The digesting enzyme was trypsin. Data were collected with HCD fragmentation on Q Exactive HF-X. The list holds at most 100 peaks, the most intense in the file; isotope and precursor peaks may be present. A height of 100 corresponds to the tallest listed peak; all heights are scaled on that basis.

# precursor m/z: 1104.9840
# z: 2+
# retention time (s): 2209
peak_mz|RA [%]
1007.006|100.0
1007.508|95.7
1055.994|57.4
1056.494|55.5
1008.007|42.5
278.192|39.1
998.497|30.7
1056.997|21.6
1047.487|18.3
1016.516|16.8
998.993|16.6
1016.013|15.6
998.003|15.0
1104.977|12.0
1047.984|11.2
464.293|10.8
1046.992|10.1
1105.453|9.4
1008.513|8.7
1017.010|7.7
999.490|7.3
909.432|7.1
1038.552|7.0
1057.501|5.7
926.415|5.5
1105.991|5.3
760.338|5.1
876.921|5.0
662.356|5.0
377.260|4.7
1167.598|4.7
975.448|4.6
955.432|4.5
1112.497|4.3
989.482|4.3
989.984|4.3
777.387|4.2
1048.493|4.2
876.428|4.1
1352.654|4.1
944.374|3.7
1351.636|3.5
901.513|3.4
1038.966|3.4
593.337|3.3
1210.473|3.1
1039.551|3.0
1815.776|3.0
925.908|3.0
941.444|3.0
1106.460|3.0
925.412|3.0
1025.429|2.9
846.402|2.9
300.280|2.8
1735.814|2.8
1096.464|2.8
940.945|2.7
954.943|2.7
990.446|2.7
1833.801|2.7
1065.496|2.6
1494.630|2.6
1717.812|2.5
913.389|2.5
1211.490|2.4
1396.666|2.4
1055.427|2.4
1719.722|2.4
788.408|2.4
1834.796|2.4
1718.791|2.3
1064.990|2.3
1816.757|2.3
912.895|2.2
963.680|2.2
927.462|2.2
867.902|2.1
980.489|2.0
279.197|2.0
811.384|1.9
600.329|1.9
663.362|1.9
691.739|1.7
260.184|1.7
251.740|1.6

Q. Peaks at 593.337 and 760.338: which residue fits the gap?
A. The distance between the peaks is 167.001, which fits the residue mass of serine (S) with phosphorylation, 166.998.

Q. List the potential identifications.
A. K(+4)EIQNGNLHES(ph)DS(ph)ESVPR(+6) - 99%

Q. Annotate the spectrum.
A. 278.192 [y2] | 279.197 [y2+i] | 377.260 [y3] | 464.293 [y4] | 593.337 [y5] | 600.329 [b5-NH3] | 662.356 [y6-H3PO4] | 663.362 [y6-H3PO4+i] | 760.338 [y6] | 777.387 [y7-H3PO4] | 788.408 [b7] | 901.513 [b8] | 925.412 [y16-H3PO4(2+)] | 925.908 [y16-H3PO4(2+)+i] | 926.415 [y16-H3PO4(2+)+2i] | 944.374 [y8-H3PO4] | 1038.552 [b9] | 1039.551 [b9+i] | 1055.994 [precursor-H3PO4(2+)] | 1056.494 [precursor-H3PO4(2+)+i] | 1056.997 [precursor-H3PO4(2+)+2i] | 1057.501 [precursor-H3PO4(2+)+3i] | 1096.464 [precursor-NH3(2+)] | 1104.977 [precursor(2+)] | 1167.598 [b10] | 1210.473 [y10-H3PO4] | 1351.636 [b12-H3PO4] | 1494.630 [y13-H3PO4] | 1833.801 [b16-H3PO4] | 1834.796 [b16-H3PO4+i]